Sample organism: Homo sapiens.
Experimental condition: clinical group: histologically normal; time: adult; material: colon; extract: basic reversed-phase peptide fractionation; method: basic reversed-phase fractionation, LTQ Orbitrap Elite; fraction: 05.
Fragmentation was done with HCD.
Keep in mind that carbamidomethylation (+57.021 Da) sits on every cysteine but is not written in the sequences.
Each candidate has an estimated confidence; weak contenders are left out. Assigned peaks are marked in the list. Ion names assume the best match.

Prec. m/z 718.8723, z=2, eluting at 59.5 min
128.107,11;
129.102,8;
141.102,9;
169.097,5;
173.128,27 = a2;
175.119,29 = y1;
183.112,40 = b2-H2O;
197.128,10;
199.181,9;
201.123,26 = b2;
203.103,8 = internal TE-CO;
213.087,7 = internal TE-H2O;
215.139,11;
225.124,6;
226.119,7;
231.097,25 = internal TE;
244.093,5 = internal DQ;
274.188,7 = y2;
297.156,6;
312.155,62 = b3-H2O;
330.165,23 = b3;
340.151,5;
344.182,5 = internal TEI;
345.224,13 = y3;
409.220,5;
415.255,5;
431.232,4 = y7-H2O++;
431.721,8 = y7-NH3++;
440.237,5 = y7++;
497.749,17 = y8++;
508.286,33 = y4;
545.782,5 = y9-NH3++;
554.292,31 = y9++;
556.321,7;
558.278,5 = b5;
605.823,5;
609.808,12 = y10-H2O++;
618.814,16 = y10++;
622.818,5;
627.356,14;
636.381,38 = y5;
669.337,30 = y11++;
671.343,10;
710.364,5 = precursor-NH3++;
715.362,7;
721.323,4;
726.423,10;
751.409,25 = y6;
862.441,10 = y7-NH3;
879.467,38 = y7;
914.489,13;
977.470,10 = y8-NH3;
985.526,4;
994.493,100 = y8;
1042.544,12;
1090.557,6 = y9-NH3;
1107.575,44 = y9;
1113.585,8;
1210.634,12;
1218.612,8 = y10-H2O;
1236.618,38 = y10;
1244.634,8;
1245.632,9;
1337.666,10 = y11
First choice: VTEIDQDKYAVR
ID confidence: confident, 99%
Also possible: none found
Mods: none
Chemical formula: C62H101N17O22
Calculated mass: 1435.7307 Da
Organism: Homo sapiens
Measured neutral mass: 1435.730 Da
Order not shown by the fragments: none